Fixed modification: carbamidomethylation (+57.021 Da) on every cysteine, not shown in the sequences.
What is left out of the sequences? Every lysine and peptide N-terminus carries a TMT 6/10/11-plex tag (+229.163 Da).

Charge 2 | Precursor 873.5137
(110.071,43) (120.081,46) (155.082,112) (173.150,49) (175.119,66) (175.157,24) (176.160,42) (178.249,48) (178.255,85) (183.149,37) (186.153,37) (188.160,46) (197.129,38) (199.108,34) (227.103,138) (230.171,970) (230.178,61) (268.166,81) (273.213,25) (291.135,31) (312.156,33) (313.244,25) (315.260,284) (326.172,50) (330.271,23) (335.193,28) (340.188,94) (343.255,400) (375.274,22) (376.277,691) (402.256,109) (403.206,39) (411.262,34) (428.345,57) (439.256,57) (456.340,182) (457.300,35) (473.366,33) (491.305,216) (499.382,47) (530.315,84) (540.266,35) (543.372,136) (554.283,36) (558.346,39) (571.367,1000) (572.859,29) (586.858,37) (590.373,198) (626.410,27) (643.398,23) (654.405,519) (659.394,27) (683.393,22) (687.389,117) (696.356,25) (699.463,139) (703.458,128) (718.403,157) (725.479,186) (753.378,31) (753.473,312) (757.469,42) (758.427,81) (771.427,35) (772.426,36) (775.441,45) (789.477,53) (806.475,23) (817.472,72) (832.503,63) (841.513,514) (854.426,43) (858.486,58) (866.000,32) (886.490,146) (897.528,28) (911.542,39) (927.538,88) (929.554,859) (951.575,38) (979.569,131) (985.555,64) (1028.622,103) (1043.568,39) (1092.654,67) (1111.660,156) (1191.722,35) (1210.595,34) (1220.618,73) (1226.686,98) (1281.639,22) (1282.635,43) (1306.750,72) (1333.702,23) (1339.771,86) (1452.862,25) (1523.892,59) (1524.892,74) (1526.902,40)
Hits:
- LLDM(+15.99)VPEIVDK 0.99
Mods: oxidation on M4 | Share of listed intensity explained: 71% | Cleavages seen: 10 of 10 | Organism: Desulfitobacterium hafniense | Residues whose order the peaks leave open: none
Matched peaks:
376.277: y1
491.305: y2
590.373: y3
703.458: y4
832.503: y5
929.554: y6
1028.622: y7
343.255: b1
456.340: b2
571.367: b3
718.403: b4
817.472: b5
1043.568: b7
911.542: y6-18
1111.660: y8-64
1226.686: y9-64
1339.771: y10-64
654.405: b4-64
753.473: b5-64
979.569: b7-64
1092.654: b8-64
1191.722: b9-64
1306.750: b10-64
315.260: a1
428.345: a2
543.372: a3
789.477: a5
841.513: prec-64^2
197.129: internal-VP
199.108: internal-PE-28
227.103: internal-PE
326.172: internal-VPE
340.188: internal-PEI
439.256: internal-VPEI
554.283: internal-PEIVD
230.171: whole tag

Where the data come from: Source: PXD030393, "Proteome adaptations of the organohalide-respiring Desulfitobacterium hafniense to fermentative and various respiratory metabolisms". The sample was obtained from Desulfitobacterium hafniense DCB-2. Conditions of this sample: strain: DCB-2; material: cells; extract: OFF-Gel peptide fraction; fraction: 01. Protease for the digest: trypsin. Acquired on Orbitrap Fusion Lumos with HCD.